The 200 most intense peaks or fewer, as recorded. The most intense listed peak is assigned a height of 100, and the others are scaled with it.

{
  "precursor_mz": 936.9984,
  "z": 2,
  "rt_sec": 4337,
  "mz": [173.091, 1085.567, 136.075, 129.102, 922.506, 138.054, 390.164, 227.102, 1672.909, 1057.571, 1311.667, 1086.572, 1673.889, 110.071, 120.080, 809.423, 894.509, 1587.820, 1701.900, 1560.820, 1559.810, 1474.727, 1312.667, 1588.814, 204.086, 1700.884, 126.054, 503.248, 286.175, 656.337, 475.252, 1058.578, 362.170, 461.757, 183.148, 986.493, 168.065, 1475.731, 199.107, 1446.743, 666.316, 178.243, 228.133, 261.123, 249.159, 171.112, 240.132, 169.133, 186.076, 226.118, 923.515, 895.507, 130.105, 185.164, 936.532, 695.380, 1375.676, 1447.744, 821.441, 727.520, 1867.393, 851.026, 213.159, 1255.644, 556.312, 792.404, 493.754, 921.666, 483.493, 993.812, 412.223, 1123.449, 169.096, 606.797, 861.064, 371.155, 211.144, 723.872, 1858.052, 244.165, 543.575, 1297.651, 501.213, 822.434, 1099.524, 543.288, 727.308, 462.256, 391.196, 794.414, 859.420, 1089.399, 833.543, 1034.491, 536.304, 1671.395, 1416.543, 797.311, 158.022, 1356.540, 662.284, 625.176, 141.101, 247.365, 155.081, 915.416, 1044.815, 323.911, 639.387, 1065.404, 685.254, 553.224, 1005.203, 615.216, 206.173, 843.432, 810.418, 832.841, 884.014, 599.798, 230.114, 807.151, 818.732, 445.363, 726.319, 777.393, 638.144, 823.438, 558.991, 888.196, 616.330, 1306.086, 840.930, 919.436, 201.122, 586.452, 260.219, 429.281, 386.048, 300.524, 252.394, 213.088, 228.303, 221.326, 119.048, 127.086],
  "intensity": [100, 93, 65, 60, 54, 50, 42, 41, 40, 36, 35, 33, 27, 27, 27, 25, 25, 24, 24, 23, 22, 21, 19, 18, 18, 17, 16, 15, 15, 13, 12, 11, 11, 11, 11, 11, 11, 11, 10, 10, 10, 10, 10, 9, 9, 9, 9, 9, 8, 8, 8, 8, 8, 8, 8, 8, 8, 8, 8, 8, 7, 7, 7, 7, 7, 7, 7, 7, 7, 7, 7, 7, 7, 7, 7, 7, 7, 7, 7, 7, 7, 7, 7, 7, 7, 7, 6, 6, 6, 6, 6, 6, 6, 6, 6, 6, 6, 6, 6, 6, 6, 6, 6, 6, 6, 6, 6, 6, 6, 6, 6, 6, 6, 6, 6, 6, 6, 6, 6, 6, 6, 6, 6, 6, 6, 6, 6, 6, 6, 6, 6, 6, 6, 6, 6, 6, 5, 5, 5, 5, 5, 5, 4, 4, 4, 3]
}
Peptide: VPRNDINIYPEYILPG
Confidence: almost certain
Modified residues: none; Chemical formula: C87H133N21O25; Share of listed intensity explained: 48%; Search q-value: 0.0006; Protein's organism: Homo sapiens; Residues whose order the peaks leave open: V1-I6, P10-E11, P15-G16
Annotated peaks: 173.091 y2 +PG; 286.175 y3 +L; 695.380 b6; 809.423 b7 +N; 922.506 b8 +I; 461.757 b8++; 1085.567 b9 +Y; 543.288 b9++; 1311.667 b11 +PE; 656.337 b11++; 1474.727 b12 +Y; 1587.820 b13 +I; 794.414 b13++; 1700.884 b14 +L; 155.081 y2-H2O; 792.404 b7-NH3; 169.133 a2; 894.509 a8; 1057.571 a9; 1559.810 a13; 1672.909 a14; 390.164 internal YPE; 391.196 internal NIY; 503.248 internal IYPE; 553.224 internal YPEY; 616.330 internal PEYIL; 136.075 Y immonium; 462.256 b8++ isotope; 895.507 a8 isotope; 923.515 b8 isotope; 1058.578 a9 isotope; 1086.572 b9 isotope; 1312.667 b11 isotope; 1475.731 b12 isotope; 1560.820 a13 isotope; 1588.814 b13 isotope; 1701.900 b14 isotope

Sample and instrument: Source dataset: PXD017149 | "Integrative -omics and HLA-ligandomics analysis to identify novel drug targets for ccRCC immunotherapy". The sample analysed here came from Homo sapiens. Conditions of this sample: material: tumor tissue; clinical group: clear cell renal cell carcinoma; extract: HLA class II peptides (Tü39 and L243 immunoprecipitation). There was no protease digestion in this experiment. Spectra from LTQ Orbitrap, fragmentation method HCD.